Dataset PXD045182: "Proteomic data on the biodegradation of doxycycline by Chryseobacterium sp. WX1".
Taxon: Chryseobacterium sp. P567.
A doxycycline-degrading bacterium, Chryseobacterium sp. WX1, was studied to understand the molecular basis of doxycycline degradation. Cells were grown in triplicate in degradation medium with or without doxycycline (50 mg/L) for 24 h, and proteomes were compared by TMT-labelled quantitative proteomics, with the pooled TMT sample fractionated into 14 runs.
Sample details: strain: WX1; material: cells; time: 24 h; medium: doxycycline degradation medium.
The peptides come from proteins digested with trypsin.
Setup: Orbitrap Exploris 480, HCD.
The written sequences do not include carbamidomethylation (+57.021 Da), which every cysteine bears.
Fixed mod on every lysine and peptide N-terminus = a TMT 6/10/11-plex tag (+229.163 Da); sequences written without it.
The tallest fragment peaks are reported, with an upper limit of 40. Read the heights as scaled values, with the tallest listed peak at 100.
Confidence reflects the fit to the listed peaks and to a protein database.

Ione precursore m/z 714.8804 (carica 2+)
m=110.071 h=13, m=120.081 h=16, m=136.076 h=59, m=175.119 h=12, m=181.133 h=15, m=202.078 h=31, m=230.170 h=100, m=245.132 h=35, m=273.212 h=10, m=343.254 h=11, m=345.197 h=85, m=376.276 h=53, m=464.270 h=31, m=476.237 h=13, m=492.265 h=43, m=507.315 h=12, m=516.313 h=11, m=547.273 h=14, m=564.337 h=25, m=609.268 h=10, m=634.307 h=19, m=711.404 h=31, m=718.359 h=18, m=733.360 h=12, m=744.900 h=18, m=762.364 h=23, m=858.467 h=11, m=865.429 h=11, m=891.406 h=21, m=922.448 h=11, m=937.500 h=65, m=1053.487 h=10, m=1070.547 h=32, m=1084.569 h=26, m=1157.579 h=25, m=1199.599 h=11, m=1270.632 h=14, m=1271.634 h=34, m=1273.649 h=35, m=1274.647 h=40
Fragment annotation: 120.08 = imm F, 230.17 = whole tag, 345.20 = b1, 376.28 = y1, 464.27 = a2, 492.27 = b2, 507.32 = y2, 564.34 = y3, 711.40 = y4, 718.36 = b4, 865.43 = b5, 922.45 = b6, 937.50 = y6, 1053.49 = b7, 1084.57 = y7
Hits:
1. DFPEFGMK - 99%
Elemental formula: C61[13C]8H103N11[15N]2O17S | Precursor mass error: -4.4 ppm | Explained intensity: 50% | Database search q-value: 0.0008